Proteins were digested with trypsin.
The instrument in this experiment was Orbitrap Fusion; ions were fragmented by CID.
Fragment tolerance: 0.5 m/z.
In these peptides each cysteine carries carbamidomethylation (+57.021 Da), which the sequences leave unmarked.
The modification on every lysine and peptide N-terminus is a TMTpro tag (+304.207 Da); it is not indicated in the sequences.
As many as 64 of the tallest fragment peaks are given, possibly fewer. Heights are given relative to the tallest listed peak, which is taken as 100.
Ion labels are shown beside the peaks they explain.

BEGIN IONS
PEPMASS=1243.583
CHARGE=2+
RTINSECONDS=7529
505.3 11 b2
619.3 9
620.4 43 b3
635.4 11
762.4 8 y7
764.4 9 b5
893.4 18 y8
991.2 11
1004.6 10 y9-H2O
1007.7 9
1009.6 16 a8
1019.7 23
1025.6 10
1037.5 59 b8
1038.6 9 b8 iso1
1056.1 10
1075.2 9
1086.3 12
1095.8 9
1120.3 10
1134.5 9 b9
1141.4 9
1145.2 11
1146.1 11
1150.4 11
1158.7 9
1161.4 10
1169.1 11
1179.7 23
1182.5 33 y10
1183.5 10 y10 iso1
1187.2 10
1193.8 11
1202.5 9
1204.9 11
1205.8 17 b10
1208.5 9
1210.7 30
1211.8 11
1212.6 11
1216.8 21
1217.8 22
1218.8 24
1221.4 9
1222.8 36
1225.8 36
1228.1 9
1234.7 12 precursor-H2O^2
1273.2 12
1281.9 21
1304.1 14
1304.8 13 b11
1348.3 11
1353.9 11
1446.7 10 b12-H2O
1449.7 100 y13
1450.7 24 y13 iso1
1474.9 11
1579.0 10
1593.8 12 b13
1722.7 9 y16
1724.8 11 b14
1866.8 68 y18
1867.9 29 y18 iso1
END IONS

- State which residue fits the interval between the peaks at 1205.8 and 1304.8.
  A difference of 99.0 is observed; it matches valine (V), residue mass 99.1.

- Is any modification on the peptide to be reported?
  Nope.

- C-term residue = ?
  That is arginine (R).

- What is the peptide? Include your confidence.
  SLDGSGSEPAVCEMCGIVGTR
Estimated confidence: 0.99

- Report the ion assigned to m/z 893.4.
  m/z 893.4 is due to y8, that is, the last 8 residues (MCGIVGTR), charge 1+.

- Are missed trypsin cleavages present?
  Missed sites: 0.

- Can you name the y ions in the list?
  y7, y8, y10, y13, y16 and y18.